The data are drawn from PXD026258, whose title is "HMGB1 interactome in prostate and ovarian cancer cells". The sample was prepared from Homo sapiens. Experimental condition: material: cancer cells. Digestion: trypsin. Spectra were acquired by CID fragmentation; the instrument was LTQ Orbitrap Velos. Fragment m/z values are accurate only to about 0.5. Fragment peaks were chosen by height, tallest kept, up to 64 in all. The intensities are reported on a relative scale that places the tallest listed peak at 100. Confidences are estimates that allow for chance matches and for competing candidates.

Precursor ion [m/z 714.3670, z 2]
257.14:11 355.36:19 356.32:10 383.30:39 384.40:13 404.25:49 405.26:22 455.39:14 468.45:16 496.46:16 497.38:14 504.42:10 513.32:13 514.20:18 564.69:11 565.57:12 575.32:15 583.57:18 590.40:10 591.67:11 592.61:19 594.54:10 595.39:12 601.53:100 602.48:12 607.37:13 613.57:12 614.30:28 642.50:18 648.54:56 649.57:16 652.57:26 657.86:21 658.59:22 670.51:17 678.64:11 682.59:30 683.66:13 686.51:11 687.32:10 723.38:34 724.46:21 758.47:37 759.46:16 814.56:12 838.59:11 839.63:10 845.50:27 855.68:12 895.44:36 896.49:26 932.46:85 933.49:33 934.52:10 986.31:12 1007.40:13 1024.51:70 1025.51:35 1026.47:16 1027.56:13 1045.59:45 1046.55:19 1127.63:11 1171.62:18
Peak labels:
* 513.32 = y4
* 614.30 = y5
* 1024.51 = y9
* 1171.62 = y10
* 257.14 = b3
* 404.25 = b4
* 814.56 = b8
* 648.54 = b12++
* 1025.51 = y9 13C
Top hit: AGKFPSLLTHNEN
Probability: 0.99
Modified residues: none
Precursor error: -0.7 ppm
Explained intensity: 20%
Bond coverage: 5 of 12
Protein match: Large ribosomal subunit protein uL1 (RPL10A, P62906)
Position in protein: 131-143
Residues whose order the peaks leave open: A1-K3, P5-L8, H10-E12